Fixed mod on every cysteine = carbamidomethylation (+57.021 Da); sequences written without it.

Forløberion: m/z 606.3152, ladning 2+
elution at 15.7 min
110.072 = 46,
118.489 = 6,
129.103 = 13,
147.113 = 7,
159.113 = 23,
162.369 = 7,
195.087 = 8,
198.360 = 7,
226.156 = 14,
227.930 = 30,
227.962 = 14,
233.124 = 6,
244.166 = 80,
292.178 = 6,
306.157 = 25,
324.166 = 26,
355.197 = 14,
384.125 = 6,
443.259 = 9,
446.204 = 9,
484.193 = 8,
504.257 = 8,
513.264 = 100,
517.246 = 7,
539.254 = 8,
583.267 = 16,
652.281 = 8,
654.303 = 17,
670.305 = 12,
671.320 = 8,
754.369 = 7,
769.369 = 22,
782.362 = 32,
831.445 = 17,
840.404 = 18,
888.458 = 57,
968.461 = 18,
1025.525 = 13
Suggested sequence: SVHGGTMVAQPK (confident)
Formula: C51H86N16O16S
Mass error: +2.5 ppm
Bonds covered: 9 of 11
From protein: Septin (Sept7, A0AAX6NZM4)
Species: Heterocephalus glaber
Explained peaks: 110.072 = Imm-H, 129.103 = y1-H2O, 147.113 = y1, 159.113 = a2, 195.087 = internal-HG, 226.156 = y2-H2O, 244.166 = y2, 306.157 = b3-H2O, 324.166 = b3, 355.197 = y3-NH3, 443.259 = y4, 504.257 = y10-H2O++, 513.264 = y10++, 539.254 = b6, 652.281 = b7-H2O, 670.305 = b7, 769.369 = b8, 831.445 = y8, 840.404 = b9, 888.458 = y9, 968.461 = b10, 1025.525 = y10

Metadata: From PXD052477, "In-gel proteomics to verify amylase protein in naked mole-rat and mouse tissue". Species in the dataset: Mus musculus and Heterocephalus glaber. Sample conditions: extract: in-gel tryptic digest. Enzyme: trypsin. Mass spectrometer: Orbitrap Exploris 480. Fragmentation method: HCD.